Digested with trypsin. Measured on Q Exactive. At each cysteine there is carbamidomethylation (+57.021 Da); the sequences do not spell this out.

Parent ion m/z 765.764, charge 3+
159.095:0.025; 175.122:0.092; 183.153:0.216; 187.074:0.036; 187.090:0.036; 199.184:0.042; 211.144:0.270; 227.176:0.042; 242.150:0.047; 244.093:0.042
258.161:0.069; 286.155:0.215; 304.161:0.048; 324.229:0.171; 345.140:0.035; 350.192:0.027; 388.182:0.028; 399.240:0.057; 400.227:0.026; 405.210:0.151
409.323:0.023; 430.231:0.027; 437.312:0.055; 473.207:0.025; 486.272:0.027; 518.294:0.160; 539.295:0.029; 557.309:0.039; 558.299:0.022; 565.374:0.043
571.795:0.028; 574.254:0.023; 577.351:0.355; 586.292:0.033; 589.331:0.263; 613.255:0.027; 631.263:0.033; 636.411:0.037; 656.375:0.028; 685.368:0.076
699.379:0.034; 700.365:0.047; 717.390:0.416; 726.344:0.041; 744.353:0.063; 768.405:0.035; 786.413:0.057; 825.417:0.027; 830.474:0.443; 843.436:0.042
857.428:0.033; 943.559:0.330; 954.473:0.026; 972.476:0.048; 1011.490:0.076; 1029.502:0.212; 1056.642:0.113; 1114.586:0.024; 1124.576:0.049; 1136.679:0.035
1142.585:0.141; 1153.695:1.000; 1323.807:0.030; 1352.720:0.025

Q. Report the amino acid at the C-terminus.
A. Arginine, i.e. R.

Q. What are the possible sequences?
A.
1. VWLSAQTGEGIPLLLQALTER | very high, 99%

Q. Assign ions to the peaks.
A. 304.161 y2; 405.210 y3; 518.294 y4; 589.331 y5; 717.390 y6; 830.474 y7; 943.559 y8; 1056.642 y9; 1153.695 y10; 577.351 y10++; 1323.807 y12; 286.155 b2; 399.240 b3; 486.272 b4; 557.309 b5; 685.368 b6; 786.413 b7; 843.436 b8; 972.476 b9; 1029.502 b10; 1142.585 b11; 1352.720 b13; 388.182 y3-NH3; 699.379 y6-H2O; 700.365 y6-NH3; 350.192 y6-H2O++; 1136.679 y10-NH3; 539.295 b5-H2O; 768.405 b7-H2O; 954.473 b9-H2O; 1011.490 b10-H2O; 1124.576 b11-H2O; 258.161 a2; 1114.586 a11; 183.153 int(IP-CO); 187.074 int(GE); 199.184 int(LL-CO); 211.144 int(IP); 227.176 int(LL); 242.150 int(LQ); 244.093 int(GEG); 324.229 int(IPL); 345.140 int(TGEG); 437.312 int(IPLL); 565.374 int(PLLLQ); 636.411 int(PLLLQA)

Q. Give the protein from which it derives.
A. GTPase HflX (hflX, A0A6L9JUR6), residues 340 to 360.

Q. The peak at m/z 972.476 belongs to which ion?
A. m/z 972.476, ion b9, the first 9 residues (VWLSAQTGE), charge 1+.

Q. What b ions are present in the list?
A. b2, b3, b4, b5, b6, b7, b8, b9, b10, b11 and b13.